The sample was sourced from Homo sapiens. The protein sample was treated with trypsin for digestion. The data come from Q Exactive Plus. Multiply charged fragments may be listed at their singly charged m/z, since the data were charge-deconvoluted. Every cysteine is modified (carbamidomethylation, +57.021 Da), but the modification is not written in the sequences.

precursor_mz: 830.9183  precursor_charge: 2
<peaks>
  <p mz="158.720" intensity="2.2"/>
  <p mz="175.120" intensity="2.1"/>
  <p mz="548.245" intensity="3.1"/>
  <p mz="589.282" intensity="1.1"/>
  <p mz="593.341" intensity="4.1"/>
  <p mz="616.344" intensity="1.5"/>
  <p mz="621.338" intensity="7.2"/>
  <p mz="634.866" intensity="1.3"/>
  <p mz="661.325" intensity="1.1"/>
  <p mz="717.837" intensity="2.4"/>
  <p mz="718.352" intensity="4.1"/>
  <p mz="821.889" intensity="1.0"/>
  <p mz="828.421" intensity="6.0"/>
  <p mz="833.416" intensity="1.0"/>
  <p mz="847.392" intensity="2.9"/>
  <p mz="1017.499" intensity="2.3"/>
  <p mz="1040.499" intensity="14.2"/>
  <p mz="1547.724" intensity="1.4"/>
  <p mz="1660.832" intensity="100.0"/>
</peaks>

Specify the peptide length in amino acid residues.
It contains 15 residues.

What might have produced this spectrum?
LLAEGHPDPDAELQR (high, 99%)

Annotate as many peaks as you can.
y1 at 175.120; y10++ at 589.282; a6 at 593.341; y5 at 616.344; b6 at 621.338; y13++ at 717.837; y7 at 828.421; b8 at 833.416; y9 at 1040.499; y14 at 1547.724; p at 1660.832

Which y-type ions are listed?
y1, y5, y7, y9, y10, y13 and y14.

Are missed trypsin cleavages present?
It has none.

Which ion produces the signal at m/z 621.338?
For m/z 621.338, the assignment is b6: the first 6 residues (LLAEGH), charge 1+.